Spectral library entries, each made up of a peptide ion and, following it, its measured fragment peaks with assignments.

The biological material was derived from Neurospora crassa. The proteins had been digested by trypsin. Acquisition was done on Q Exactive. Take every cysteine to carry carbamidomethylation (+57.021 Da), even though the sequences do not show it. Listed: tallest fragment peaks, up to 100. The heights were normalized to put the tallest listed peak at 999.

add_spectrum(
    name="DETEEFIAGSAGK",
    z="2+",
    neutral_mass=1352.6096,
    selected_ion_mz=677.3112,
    ms2=[(101.072,45),(102.056,201,"Imm-E"),(110.072,152),(120.081,185,"Imm-F"),(129.103,409,"y1-H2O+"),(130.087,122,"y1-NH3+"),(136.076,138),(140.071,46),(141.066,37,"internal SA-H2O"),(147.113,191,"y1+"),(157.062,36),(159.078,82,"internal SA"),(168.066,57),(169.098,105),(170.045,41),(173.129,44),(175.120,124),(181.061,305),(185.056,49),(185.093,115),(185.129,53,"internal IA"),(186.125,139,"y2-H2O+"),(187.072,107),(195.077,60),(198.088,94,"internal AGS-H2O"),(199.072,184),(203.103,299,"internal ET-CO"),(204.135,467,"y2+"),(213.088,227,"internal ET-H2O"),(215.138,36),(216.098,59,"internal AGS"),(217.083,999,"a2+"),(221.129,40),(227.066,56,"b2-H2O+"),(231.098,410,"internal ET"),(233.166,81,"internal FI-CO"),(241.082,93,"internal EE-H2O"),(245.077,918,"b2+"),(249.124,68,"internal EF-CO"),(259.092,167,"internal EE"),(260.198,75),(261.160,71,"internal FI"),(269.125,91),(270.109,161),(275.172,348,"y3+"),(277.119,94,"internal EF"),(282.110,41),(282.180,43),(287.137,47,"internal AGSA"),(288.120,54),(293.077,40),(298.103,37),(300.119,95),(302.097,25),(304.162,135),(310.105,118),(324.119,73),(326.144,25),(328.115,447,"b3-H2O+"),(342.131,143,"internal ETE-H2O"),(344.155,51),(344.196,41,"y4-H2O+"),(346.125,192,"b3+"),(360.141,238,"internal ETE"),(362.205,260,"y4+"),(366.178,25),(369.178,39),(370.126,52),(372.192,52,"internal EFI-H2O"),(388.150,60,"internal EEF-H2O"),(390.202,24,"internal EFI"),(401.218,77,"y5-H2O+"),(406.162,96,"internal EEF"),(411.152,41),(419.227,700,"y5+"),(428.288,124),(429.161,24),(439.145,74),(457.158,156,"b4-H2O+"),(472.256,75,"y6-H2O+"),(473.246,39),(475.172,42,"b4+"),(490.264,936,"y6+"),(501.239,46),(507.211,78,"internal TEEF"),(568.187,25),(586.204,74,"b5-H2O+"),(603.349,506,"y7+"),(604.213,51,"b5+"),(703.340,80),(733.265,24,"b6-H2O+"),(750.416,419,"y8+"),(802.397,56),(861.451,113,"y9-H2O+"),(879.458,352,"y9+"),(965.471,80),(990.480,52),(1008.500,126,"y10+"),(1009.489,56),(1109.549,109,"y11+")]
)
P(correct): 99%

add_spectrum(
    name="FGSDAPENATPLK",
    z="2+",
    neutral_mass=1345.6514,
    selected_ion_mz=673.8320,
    ms2=[(101.071,29),(110.072,150),(115.087,38),(120.081,999,"Imm-F"),(129.066,76),(129.103,388,"y1-H2O+"),(130.087,160,"y1-NH3+"),(136.076,40),(141.103,36),(145.061,31),(147.113,375,"y1+"),(169.134,31),(175.120,218),(177.103,140,"a2+"),(183.150,78),(185.165,37),(186.124,32),(187.072,33),(191.118,33),(197.129,178),(199.181,213),(200.140,86),(201.087,84),(205.098,248,"b2+"),(211.145,84),(213.160,33),(215.140,488),(217.099,38),(219.113,64),(225.124,115),(226.120,116),(227.103,89),(227.177,169),(228.134,30),(231.114,30),(234.124,37),(234.145,38),(244.167,82),(254.151,38),(260.087,83,"internal GSD"),(260.198,242,"y2+"),(262.119,77),(269.126,30),(282.145,168),(292.130,38,"b3+"),(300.156,38),(301.115,42),(301.158,79),(303.176,34),(311.172,98),(311.213,28),(317.186,31),(327.203,194),(329.223,38),(331.125,29,"internal GSDA"),(339.168,148),(340.167,38),(341.145,111,"internal PEN"),(357.250,320,"y3+"),(361.151,67),(375.223,69),(389.147,40,"b4-H2O+"),(391.234,35),(407.158,31,"b4+"),(412.185,73,"internal APEN"),(413.239,105),(414.244,175),(433.173,74),(435.238,110,"y8++"),(440.286,30,"y4-H2O+"),(446.265,64),(447.264,103),(451.745,90),(458.237,124),(458.298,75,"y4+"),(461.271,34),(487.265,111),(495.220,90),(496.206,31),(499.333,33),(513.231,41,"internal PENAT"),(528.287,95),(560.347,33),(585.312,119),(625.311,29),(642.334,553),(753.367,33),(771.376,311),(842.416,385),(869.474,381,"y8+"),(911.448,38),(940.505,81,"y9+"),(945.515,37),(973.516,77),(989.468,37),(1047.506,33),(1058.590,76),(1086.603,31),(1103.528,276),(1199.575,40,"y12+")]
)
P(correct): 99%

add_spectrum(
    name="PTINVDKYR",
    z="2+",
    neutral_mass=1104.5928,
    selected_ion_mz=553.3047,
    ms2=[(101.072,14),(101.108,25,"Imm-K"),(102.056,17),(102.702,13),(110.072,140),(115.087,16),(119.050,17),(120.081,59),(126.092,24),(129.103,664),(130.087,277),(131.082,28),(136.076,394,"Imm-Y"),(141.103,20),(143.118,14),(144.104,14),(147.102,22),(147.113,543),(153.103,20),(158.092,23,"y1-NH3+"),(159.077,21),(165.016,21),(169.134,17),(171.113,542,"a2+"),(175.120,353,"y1+"),(181.098,393,"b2-H2O+"),(183.114,21),(185.165,32),(186.124,55,"internal NV-CO"),(187.145,225,"internal TI-CO"),(197.129,60,"internal TI-H2O"),(197.165,19),(199.109,482,"b2+"),(202.087,60),(213.087,20),(213.158,14),(214.120,27,"internal NV"),(215.139,93,"internal TI"),(226.120,23),(228.135,88,"internal IN"),(242.187,129),(243.170,18),(244.130,27,"internal DK"),(247.109,18),(250.032,20),(252.109,16),(260.198,999),(265.119,540),(293.114,949),(294.182,75,"b3-H2O+"),(312.156,19),(312.191,28,"b3+"),(313.154,16),(329.146,15,"internal NVD"),(329.182,30,"internal TIN"),(329.671,13),(338.182,116,"y2+"),(340.189,51),(351.166,13),(371.230,206),(389.240,64),(397.714,68,"y6++"),(406.199,31),(409.277,13),(426.236,63,"b4+"),(449.253,29,"y3-NH3+"),(454.251,70,"y7++"),(466.279,575,"y3+"),(504.778,28,"y8++"),(509.776,16),(516.281,16),(525.306,23,"b5+"),(564.275,28,"y4-NH3+"),(581.219,17),(581.306,282,"y4+"),(658.084,15),(663.343,16,"y5-NH3+"),(680.371,230,"y5+"),(733.383,15),(776.414,17,"y6-H2O+"),(777.392,198,"y6-NH3+"),(778.385,63),(794.416,729,"y6+"),(890.475,94,"y7-NH3+"),(891.461,67),(892.453,31),(907.502,494,"y7+"),(973.513,20),(991.518,78,"y8-NH3+"),(1008.552,360,"y8+"),(1010.541,29),(1018.509,17),(1019.536,38)]
)
P(correct): 99%

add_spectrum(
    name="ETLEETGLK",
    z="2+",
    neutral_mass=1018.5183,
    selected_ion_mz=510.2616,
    ms2=[(101.072,118),(102.056,380,"a1+"),(110.072,318),(112.077,44),(120.081,333),(129.103,999,"y1-H2O+"),(130.051,76),(130.087,452,"y1-NH3+"),(131.082,257),(136.076,539),(140.071,315),(141.066,77),(143.118,501),(144.102,75),(145.098,121),(147.077,143),(147.113,423,"y1+"),(155.081,48),(157.134,89),(158.082,89),(159.077,457),(161.128,44),(165.055,53),(167.082,121),(169.098,43),(171.113,413),(173.093,131),(175.120,320),(182.082,556),(183.114,53),(185.093,300),(185.165,219),(186.125,86),(187.145,154),(193.098,42),(195.077,193),(197.129,222),(198.088,78),(199.181,248),(200.140,41),(201.124,48,"y4-NH3++"),(203.103,157,"a2+"),(204.135,129),(207.114,90),(211.145,84),(212.104,85),(213.088,245,"b2-H2O+"),(213.160,51),(215.140,192),(225.124,35),(226.119,33),(231.097,153,"b2+"),(231.118,47),(233.128,81),(233.166,41),(240.135,821),(243.134,200),(244.166,45),(248.124,136),(249.127,145),(253.119,127),(254.150,46),(258.145,287),(260.197,79,"y2+"),(261.125,34),(261.157,130),(266.150,49),(280.166,107),(283.177,136),(293.163,39),(308.162,91),(311.171,181),(317.219,227,"y3+"),(326.173,53,"b3-H2O+"),(364.165,49),(366.162,38),(381.141,42),(399.151,84),(411.249,37),(418.267,336,"y4+"),(435.206,39),(437.202,37),(450.223,46),(476.728,40),(496.288,36),(502.251,35),(512.229,35),(529.297,113,"y5-H2O+"),(547.309,383,"y5+"),(595.267,37),(610.247,46),(611.363,52),(658.341,289,"y6-H2O+"),(676.352,499,"y6+"),(709.316,83),(710.345,36),(739.325,38),(789.439,220,"y7+"),(791.436,99),(808.387,126)]
)
P(correct): 90%

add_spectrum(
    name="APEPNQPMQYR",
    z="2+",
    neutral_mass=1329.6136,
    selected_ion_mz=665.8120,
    ms2=[(101.072,83,"Imm-Q"),(102.056,100,"Imm-E"),(110.072,266),(110.373,58),(120.081,54),(121.040,50),(129.066,67),(129.103,732),(130.087,89),(136.076,256,"Imm-Y"),(141.103,359,"a2+"),(147.113,381),(158.092,66,"y1-NH3+"),(169.098,408,"b2+"),(170.093,105),(175.119,679,"y1+"),(198.088,79),(199.073,57),(199.108,206,"internal PE-CO"),(212.104,328,"internal PN"),(216.098,81),(227.103,279,"internal PE"),(243.110,108,"internal NQ"),(244.165,81),(251.102,73),(255.146,102),(257.160,68),(258.144,104),(272.171,59),(276.156,81),(279.098,96),(298.141,113,"b3+"),(304.164,72),(315.169,81),(323.136,69),(340.163,259,"internal PNQ"),(392.187,65),(517.750,84),(550.331,612),(575.332,72),(694.335,999,"y5+"),(713.380,72),(742.453,71),(805.359,73,"y6-NH3+"),(822.383,115,"y6+"),(936.433,84,"y7+"),(1016.460,68,"y8-NH3+"),(1033.489,742,"y8+"),(1162.526,89,"y9+")]
)
P(correct): 99%